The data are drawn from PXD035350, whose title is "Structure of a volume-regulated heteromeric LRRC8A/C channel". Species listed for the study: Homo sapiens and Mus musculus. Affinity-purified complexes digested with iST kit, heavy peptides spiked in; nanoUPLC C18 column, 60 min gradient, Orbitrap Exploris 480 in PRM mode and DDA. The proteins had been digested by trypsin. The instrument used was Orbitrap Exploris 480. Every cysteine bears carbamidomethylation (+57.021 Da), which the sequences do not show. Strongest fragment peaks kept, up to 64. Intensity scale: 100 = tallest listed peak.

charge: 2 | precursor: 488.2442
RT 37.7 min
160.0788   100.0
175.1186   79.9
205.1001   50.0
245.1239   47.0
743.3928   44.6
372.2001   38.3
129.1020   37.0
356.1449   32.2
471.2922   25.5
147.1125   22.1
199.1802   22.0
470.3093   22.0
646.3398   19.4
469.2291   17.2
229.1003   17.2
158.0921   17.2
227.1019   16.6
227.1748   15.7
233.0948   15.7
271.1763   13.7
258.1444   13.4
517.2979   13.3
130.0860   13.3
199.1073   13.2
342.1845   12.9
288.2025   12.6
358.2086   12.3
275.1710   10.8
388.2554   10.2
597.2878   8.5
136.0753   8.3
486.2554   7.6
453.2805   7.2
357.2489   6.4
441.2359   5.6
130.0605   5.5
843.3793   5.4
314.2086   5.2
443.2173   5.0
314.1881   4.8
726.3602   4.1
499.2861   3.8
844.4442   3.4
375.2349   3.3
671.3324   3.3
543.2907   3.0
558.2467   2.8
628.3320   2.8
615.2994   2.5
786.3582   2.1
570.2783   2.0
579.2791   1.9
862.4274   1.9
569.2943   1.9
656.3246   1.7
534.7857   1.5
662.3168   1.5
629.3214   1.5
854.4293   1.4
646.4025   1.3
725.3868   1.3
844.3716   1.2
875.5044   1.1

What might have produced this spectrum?
MTPEELQK
Assignment confidence: near certain, 99%
Other possibilities: none found

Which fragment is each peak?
{"129.10": "y1-H2O", "130.09": "y1-NH3", "147.11": "y1", "205.10": "a2", "233.09": "b2", "258.14": "y2-NH3", "275.17": "y2", "356.14": "PEE internal", "372.20": "y6(2+)", "388.26": "y3", "469.23": "PEEL internal", "499.29": "y4-H2O", "517.30": "y4", "597.29": "PEELQ internal", "628.33": "y5-H2O", "646.34": "y5", "725.39": "y6-H2O", "726.36": "y6-NH3", "743.39": "y6", "844.44": "y7"}

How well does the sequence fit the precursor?
The m/z should be 488.2444 in theory, so the error is -0.4 ppm.

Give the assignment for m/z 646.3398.
That's y5 at m/z 646.3398, in other words the last 5 residues (EELQK), charge 1+.